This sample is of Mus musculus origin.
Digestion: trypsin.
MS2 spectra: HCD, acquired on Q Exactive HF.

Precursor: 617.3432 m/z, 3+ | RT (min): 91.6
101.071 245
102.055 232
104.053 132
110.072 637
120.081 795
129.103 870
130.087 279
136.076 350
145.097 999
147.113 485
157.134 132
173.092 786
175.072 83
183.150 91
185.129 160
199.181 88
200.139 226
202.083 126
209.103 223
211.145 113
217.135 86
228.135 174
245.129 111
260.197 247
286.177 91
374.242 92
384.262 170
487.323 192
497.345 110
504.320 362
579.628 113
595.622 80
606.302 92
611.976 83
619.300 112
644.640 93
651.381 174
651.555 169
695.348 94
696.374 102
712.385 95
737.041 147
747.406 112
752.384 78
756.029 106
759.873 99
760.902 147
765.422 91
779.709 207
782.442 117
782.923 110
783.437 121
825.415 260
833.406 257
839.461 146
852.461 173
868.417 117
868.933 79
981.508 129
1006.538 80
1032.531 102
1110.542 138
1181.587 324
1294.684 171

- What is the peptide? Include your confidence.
  TALAAKIAEESNFPFIK (prob. 99%)

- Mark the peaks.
  immonium E (102.055), immonium F (120.081), y1-H2O (129.103), y1-NH3 (130.087), a2 (145.097), y1 (147.113), int. AL-CO (157.134), b2 (173.092), int. AL (185.129), int. AK (200.139), int. SN (202.083), int. FP-CO (217.135), int. FP (245.129), y2 (260.197), b3 (286.177), int. LAAK (384.262), y4 (504.320), y5 (651.381), y13 2+ (747.406), y6 (765.422), y14 2+ (782.923), y15 2+ (839.461), y7 (852.461), y8 (981.508), y9 (1110.542), y10 (1181.587), y11 (1294.684)

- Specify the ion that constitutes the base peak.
  The signal at m/z 145.097 is annotated a2: the first 2 residues (TA), charge 1+, minus CO.

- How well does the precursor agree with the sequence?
  Calculated m/z: 617.3401; error: +5.0 ppm.

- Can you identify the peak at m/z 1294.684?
  What appears at m/z 1294.684 is y11, namely the last 11 residues (IAEESNFPFIK), charge 1+.

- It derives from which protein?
  Vesicle-fusing ATPase (Nsf, P46460), residues 550 to 566.